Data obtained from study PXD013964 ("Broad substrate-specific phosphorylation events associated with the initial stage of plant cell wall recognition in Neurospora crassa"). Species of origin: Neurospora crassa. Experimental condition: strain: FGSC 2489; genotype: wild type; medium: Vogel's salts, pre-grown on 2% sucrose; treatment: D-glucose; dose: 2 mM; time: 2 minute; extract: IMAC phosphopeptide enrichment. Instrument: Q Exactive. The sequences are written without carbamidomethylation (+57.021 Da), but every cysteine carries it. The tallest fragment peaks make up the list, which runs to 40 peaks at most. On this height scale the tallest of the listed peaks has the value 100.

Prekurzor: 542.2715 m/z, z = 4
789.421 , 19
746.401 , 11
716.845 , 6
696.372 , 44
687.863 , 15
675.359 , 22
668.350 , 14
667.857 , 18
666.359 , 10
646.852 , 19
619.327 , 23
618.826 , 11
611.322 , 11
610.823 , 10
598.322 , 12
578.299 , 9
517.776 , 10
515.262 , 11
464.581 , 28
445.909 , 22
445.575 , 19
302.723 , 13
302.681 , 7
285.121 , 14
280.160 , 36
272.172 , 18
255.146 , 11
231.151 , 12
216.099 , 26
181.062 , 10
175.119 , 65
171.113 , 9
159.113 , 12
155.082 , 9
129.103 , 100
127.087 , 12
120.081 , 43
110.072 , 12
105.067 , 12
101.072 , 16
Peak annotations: nothing assigned
First choice: no confident match
Measured neutral mass: 2165.057 Da